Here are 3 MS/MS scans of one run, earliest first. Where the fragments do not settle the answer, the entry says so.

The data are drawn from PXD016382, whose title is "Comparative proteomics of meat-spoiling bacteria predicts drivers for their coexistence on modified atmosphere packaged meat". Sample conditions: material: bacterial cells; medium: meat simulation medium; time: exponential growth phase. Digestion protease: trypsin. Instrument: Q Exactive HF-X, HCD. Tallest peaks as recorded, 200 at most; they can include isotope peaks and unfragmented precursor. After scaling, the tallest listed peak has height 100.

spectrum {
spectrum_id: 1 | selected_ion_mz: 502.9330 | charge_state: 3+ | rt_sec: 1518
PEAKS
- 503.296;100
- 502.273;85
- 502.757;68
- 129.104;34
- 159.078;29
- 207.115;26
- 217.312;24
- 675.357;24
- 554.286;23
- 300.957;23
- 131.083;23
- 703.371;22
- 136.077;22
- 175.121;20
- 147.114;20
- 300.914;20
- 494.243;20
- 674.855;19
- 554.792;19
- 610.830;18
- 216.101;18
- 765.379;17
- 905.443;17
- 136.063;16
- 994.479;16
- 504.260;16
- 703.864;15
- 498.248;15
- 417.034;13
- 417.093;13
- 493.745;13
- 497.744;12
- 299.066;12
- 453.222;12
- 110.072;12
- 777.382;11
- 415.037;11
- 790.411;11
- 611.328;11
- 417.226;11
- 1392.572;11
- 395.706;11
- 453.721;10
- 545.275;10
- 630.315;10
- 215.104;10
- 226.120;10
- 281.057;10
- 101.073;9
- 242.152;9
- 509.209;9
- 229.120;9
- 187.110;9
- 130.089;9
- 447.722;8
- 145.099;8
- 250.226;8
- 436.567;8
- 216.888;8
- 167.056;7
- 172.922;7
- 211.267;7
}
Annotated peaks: 147.11 is y1 +K | 765.38 is y6 | 994.48 is y8 +TQ | 497.74 is y8++ | 554.29 is y9++ +L | 610.83 is y10++ +I | 674.86 is y12++ +GA | 703.37 is y13++ +G | 159.08 is b2 +TG | 216.10 is b3 +G | 129.10 is y1-H2O | 130.09 is y1-NH3 | 545.28 is y9-H2O++ | 131.08 is a2 | 242.15 is internal-GAI | 101.07 is immonium Q | 110.07 is immonium H | 498.25 is y8++ isotope | 554.79 is y9++ isotope | 611.33 is y10++ isotope | 675.36 is y12++ isotope
Sequences that fit:
1) TGGAILTQHAESH(+57.02)K (speculative, 35%)
2) TGGAILTQH(+57.02)AESHK (speculative, 35%)
3) TGGAILTQHAE(+57.02)SHK (speculative, 5%)
4) other (speculative, 25%)
Neutral mass: 1505.777 Da

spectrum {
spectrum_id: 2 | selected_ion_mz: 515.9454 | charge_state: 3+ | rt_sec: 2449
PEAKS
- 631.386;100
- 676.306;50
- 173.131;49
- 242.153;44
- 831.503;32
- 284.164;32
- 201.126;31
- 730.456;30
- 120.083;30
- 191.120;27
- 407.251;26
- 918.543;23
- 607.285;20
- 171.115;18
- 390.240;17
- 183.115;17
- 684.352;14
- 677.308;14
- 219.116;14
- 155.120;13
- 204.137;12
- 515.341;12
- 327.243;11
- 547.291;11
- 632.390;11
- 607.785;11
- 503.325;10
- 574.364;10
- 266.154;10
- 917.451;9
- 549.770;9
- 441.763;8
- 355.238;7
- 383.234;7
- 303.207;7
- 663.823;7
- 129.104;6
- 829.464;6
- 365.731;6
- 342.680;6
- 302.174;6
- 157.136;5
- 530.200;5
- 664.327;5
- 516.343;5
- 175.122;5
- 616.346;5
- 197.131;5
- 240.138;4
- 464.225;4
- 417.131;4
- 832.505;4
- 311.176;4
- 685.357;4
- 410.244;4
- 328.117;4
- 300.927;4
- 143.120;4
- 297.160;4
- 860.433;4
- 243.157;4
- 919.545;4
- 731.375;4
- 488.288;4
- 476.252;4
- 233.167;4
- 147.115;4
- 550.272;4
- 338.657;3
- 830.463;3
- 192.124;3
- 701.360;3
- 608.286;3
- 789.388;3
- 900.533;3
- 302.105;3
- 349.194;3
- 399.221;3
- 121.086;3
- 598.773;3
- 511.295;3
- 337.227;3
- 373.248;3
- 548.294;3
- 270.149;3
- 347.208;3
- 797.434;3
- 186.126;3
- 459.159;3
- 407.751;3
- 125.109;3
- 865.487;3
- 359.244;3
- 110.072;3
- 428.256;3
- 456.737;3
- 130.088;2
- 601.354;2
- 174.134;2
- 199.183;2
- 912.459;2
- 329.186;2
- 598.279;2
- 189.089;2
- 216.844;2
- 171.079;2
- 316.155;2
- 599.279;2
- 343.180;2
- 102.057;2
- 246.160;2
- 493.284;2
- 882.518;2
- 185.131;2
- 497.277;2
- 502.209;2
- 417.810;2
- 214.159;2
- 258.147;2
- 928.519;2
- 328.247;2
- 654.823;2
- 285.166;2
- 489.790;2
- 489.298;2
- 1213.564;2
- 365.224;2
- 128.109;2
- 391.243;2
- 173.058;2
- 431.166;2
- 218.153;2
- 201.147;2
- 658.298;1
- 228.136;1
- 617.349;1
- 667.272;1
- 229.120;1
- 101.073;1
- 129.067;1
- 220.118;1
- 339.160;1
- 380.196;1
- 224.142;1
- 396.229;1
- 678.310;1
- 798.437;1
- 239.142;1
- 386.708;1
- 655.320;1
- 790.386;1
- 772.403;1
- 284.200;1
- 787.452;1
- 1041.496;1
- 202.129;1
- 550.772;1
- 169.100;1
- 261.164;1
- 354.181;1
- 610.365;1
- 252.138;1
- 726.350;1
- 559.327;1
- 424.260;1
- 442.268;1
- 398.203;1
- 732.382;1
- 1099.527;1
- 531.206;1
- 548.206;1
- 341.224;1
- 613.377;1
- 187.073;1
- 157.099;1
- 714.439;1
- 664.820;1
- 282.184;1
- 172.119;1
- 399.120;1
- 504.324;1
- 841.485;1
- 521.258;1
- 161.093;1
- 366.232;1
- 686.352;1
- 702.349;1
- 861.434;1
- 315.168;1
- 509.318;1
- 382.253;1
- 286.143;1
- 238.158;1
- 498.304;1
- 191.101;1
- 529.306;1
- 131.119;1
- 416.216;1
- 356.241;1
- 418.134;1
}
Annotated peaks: 175.12 is y1 +R | 246.16 is y2 +A | 359.24 is y3 +L | 488.29 is y4 +E | 559.33 is y5 +A | 616.35 is y6 +G | 731.38 is y7 +D | 187.07 is b2 +AD | 315.17 is b3 +K | 428.26 is b4 +I | 258.15 is b5++ +S | 701.36 is b7 +AD | 297.16 is b3-H2O | 410.24 is b4-H2O | 497.28 is b5-H2O | 102.06 is immonium E | 617.35 is y6 isotope | 732.38 is y7 isotope
Sequences that fit:
1) ADKISADIDGAELAR with an M+1 precursor (tentative, 45%)
2) ADKISADIDGAEIAR with an M+1 precursor (tentative, 45%)
Neutral mass: 1544.814 Da (M+1 peak)

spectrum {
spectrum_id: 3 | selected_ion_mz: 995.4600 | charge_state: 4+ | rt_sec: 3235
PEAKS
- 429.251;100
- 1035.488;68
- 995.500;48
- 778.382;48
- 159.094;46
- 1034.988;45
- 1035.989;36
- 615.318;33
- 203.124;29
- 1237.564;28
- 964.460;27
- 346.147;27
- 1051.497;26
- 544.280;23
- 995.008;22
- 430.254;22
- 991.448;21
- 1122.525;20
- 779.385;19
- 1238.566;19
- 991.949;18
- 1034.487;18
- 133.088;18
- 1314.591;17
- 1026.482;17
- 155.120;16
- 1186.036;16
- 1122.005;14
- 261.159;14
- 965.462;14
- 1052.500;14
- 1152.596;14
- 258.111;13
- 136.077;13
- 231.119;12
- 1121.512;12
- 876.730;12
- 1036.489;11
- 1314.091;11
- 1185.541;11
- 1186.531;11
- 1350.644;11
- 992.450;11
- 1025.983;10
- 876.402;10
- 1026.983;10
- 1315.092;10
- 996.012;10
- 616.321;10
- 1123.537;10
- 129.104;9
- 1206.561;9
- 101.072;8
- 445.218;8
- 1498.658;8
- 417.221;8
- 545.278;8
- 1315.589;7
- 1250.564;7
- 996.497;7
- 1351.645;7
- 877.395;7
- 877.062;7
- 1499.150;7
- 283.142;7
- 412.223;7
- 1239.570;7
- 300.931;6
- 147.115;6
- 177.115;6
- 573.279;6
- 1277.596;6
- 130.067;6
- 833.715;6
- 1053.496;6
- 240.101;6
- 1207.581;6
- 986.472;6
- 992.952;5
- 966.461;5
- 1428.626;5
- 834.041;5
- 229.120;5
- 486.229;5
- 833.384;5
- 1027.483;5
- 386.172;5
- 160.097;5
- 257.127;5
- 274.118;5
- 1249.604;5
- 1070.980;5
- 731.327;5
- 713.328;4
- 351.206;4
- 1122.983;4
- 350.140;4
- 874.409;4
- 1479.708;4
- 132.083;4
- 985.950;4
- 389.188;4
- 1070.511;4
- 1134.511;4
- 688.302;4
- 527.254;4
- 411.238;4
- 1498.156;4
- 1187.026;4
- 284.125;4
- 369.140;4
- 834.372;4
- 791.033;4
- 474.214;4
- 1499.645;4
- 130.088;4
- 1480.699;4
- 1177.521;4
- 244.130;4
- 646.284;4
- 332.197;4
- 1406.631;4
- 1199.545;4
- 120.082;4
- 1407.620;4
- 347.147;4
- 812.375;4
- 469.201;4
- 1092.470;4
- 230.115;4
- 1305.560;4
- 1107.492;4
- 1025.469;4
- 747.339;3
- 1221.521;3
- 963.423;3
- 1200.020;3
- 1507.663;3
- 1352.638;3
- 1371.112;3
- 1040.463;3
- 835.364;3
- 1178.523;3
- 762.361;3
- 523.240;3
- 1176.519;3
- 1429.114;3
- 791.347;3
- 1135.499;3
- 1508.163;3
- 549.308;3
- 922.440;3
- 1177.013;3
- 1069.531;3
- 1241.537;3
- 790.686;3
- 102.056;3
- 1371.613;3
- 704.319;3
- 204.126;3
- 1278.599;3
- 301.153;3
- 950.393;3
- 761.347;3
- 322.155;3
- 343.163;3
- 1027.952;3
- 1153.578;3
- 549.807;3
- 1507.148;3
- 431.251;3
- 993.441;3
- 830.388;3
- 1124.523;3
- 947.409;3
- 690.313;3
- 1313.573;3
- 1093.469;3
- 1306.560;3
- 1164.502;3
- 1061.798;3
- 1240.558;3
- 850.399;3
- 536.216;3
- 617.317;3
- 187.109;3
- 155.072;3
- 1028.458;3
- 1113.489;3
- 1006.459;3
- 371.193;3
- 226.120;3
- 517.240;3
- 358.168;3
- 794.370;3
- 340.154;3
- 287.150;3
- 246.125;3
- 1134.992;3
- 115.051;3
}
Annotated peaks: 147.12 is y1 +K | 261.16 is y2 +N | 332.20 is y3 +A | 429.25 is y4 +P | 544.28 is y5 +D | 615.32 is y6 +A | 778.38 is y7 +Y | 964.46 is y8 +W | 1051.50 is y9 +S | 1122.53 is y10 +A | 1237.56 is y11 +D | 1350.64 is y12 +I | 1479.71 is y13 +E | 231.12 is b2 +VM | 346.15 is b3 +D | 445.22 is b4 +V | 573.28 is b5 +Q | 688.30 is b6 +D | 835.36 is b7 +F | 950.39 is b8 +D | 1206.56 is b11 +KGA | 1277.60 is b12 +A | 1406.63 is b13 +E | 747.34 is b14++ +S | 991.45 is b18++ | 1121.51 is b20++ +PY | 1185.54 is b21++ +Q | 790.69 is b21+++ | 833.38 is b22+++ +Q | 1314.09 is b23++ +E | 876.40 is b23+++ | 129.10 is y1-H2O | 130.09 is y1-NH3 | 244.13 is y2-NH3 | 411.24 is y4-H2O | 412.22 is y4-NH3 | 527.25 is y5-NH3 | 761.35 is y7-NH3 | 517.24 is y9-H2O++ | 1176.52 is b21-H2O++ | 1240.56 is b22-H2O++ | 1305.56 is b23-NH3++ | 1498.16 is b27-H2O++ | 1498.66 is b27-NH3++ | 203.12 is a2 | 417.22 is a4 | 545.28 is a5 | 1249.60 is a12 | 229.12 is internal-ID | 230.12 is internal-QE-CO | 240.10 is internal-QE-H2O | 257.13 is internal-QQ | 258.11 is internal-QE | 283.14 is internal-PAN | 284.13 is internal-ADP | 301.15 is internal-DKG | 340.15 is internal-EID-H2O | 343.16 is internal-DVQ | 350.14 is internal-YAD | 358.17 is internal-EID | 386.17 is internal-QQE | 389.19 is internal-PYQ | 486.23 is internal-QEID | 101.07 is immonium Q | 102.06 is immonium E | 120.08 is immonium F | 136.08 is immonium Y | 159.09 is immonium W | 160.10 is immonium W isotope | 204.13 is a2 isotope | 347.15 is b3 isotope | 430.25 is y4 isotope | 616.32 is y6 isotope | 779.39 is y7 isotope | 833.72 is b22+++ isotope | 876.73 is b23+++ isotope | 877.06 is b23+++ 2nd isotope | 877.40 is b23+++ 3rd isotope | 965.46 is y8 isotope | 966.46 is y8 2nd isotope | 991.95 is b18++ isotope | 992.45 is b18++ 2nd isotope | 992.95 is b18++ 3rd isotope | 1052.50 is y9 isotope | 1053.50 is y9 2nd isotope | 1122.01 is b20++ isotope | 1123.54 is y10 isotope | 1177.01 is b21-H2O++ isotope | 1177.52 is b21-H2O++ 2nd isotope | 1186.04 is b21++ isotope | 1186.53 is b21++ 2nd isotope | 1187.03 is b21++ 3rd isotope | 1238.57 is y11 isotope | 1239.57 is y11 2nd isotope | 1278.60 is b12 isotope | 1314.59 is b23++ isotope | 1315.09 is b23++ 2nd isotope | 1315.59 is b23++ 3rd isotope | 1351.65 is y12 isotope | 1352.64 is y12 2nd isotope | 1480.70 is y13 isotope | 1499.15 is b27-NH3++ isotope | 1499.65 is b27-NH3++ 2nd isotope
Sequences that fit:
1) VMDVQDFDKGAAESMKDNPYQQEIDASWYADPANK with an M+2 precursor (firm, 98%)
Theoretical neutral mass: 3975.7567 Da; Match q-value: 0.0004; Neutral mass: 3977.811 Da (M+2 peak)